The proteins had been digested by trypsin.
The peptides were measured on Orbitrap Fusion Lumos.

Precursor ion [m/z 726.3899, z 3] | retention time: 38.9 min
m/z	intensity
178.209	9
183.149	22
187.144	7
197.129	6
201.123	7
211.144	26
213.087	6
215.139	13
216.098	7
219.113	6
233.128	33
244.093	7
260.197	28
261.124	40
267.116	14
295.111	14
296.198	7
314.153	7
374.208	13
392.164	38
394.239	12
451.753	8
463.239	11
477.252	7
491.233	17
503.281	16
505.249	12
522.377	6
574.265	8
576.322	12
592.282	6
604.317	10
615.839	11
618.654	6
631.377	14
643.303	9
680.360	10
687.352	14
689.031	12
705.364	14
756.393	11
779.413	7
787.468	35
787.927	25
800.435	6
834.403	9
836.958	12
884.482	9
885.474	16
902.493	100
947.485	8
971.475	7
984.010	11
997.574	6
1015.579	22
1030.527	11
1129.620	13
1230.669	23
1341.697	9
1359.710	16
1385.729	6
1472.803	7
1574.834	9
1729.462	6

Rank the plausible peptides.
LPYMVTLETNLN(+0.98)GVKNEIK [99%]

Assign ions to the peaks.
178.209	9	?
183.149	22	a2
187.144	7	internal-TL-CO
197.129	6	internal-TL-H2O
201.123	7	internal-VT
211.144	26	b2
213.087	6	?
215.139	13	internal-TL
216.098	7	internal-TN
219.113	6	?
233.128	33	internal-PY-CO
244.093	7	internal-NE
260.197	28	y2
261.124	40	internal-PY
267.116	14	internal-YM-CO
295.111	14	internal-YM
296.198	7	?
314.153	7	?
374.208	13	b3
392.164	38	internal-PYM
394.239	12	y7++
451.753	8	y8++
463.239	11	?
477.252	7	a4
491.233	17	internal-PYMV
503.281	16	y4
505.249	12	b4
522.377	6	?
574.265	8	?
576.322	12	a5
592.282	6	internal-PYMVT
604.317	10	b5
615.839	11	y11++
618.654	6	?
631.377	14	y5
643.303	9	?
680.360	10	y12++
687.352	14	b6-H2O
689.031	12	?
705.364	14	b6
756.393	11	?
779.413	7	?
787.468	35	y7
787.927	25	?
800.435	6	b7-H2O
834.403	9	?
836.958	12	y15++
884.482	9	y8-H2O
885.474	16	y8-NH3
902.493	100	y8
947.485	8	b8
971.475	7	?
984.010	11	y17++
997.574	6	y9-H2O
1015.579	22	y9
1030.527	11	b9-H2O
1129.620	13	y10
1230.669	23	y11
1341.697	9	y12-H2O
1359.710	16	y12
1385.729	6	?
1472.803	7	y13
1574.834	9	?
1729.462	6	?

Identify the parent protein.
Endonuclease/exonuclease/phosphatase (Fjoh_0074, A5FNW0), residues 876 to 894.

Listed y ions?
y2, y4, y5, y7, y8, y9, y10, y11, y12, y13, y15 and y17.

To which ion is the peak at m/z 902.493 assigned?
m/z 902.493 is labelled y8, which refers to the last 8 residues (NGVKNEIK), charge 1+.

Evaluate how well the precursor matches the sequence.
The mass error is +1.3 ppm, as the calculated m/z is 726.3889.